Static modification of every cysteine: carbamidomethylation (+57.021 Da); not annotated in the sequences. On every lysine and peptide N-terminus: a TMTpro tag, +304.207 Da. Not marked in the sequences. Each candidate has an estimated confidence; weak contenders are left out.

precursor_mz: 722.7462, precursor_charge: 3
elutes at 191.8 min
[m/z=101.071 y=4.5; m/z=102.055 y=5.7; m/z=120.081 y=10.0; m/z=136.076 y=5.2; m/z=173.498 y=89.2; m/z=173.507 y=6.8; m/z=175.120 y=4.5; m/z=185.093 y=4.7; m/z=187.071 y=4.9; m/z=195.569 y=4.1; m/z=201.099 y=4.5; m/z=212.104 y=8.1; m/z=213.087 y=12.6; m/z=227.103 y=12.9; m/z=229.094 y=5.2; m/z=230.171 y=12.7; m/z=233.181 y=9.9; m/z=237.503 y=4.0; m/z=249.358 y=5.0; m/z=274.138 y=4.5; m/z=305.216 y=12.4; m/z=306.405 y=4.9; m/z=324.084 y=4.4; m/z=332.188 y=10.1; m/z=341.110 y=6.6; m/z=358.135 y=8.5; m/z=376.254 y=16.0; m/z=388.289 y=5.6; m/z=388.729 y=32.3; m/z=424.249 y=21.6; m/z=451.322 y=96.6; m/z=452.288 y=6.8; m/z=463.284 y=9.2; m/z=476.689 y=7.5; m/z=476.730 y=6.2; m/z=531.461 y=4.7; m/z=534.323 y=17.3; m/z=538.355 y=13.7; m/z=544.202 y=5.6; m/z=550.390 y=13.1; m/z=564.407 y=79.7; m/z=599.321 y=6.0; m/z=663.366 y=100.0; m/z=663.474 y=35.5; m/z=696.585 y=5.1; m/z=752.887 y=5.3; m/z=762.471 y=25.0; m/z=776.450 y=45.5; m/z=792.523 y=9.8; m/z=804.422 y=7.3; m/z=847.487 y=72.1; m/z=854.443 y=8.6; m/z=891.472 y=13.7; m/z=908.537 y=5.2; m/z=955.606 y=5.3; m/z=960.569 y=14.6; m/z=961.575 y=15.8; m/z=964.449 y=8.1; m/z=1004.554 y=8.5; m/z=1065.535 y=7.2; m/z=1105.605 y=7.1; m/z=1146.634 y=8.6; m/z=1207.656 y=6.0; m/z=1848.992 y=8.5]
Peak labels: [(451.32, "y1 +K"), (564.41, "y2 +L"), (663.47, "y3 +V"), (792.52, "y4 +E"), (376.25, "b1 +A"), (463.28, "b2 +S"), (534.32, "b3 +A"), (663.37, "b4 +E"), (776.45, "b5 +L"), (847.49, "b6 +A"), (960.57, "b7 +L"), (1146.63, "b9 +GE"), (187.07, "GE internal"), (201.10, "NN-CO internal"), (229.09, "NN internal"), (358.14, "ENN internal"), (102.06, "immonium E"), (305.22, "cleaved tag"), (961.58, "b7 isotope")]
Match: ASAELALGENNEVLK
Estimated confidence: high, 99%
PTMs: only the fixed ones; Monoisotopic mass: 2165.2189 Da; Mass error: -1.0 ppm; Share of listed intensity explained: 55%; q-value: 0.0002; Protein: Aspartate aminotransferase, mitochondrial (Got2, P05202); Taxon: Mus musculus; Order not shown by the fragments: G8-E9

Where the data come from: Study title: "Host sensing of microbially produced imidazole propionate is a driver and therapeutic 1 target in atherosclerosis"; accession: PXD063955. Sample: Mus musculus. For digestion, trypsin was used. Note that the data were acquired on Orbitrap Fusion with HCD fragmentation.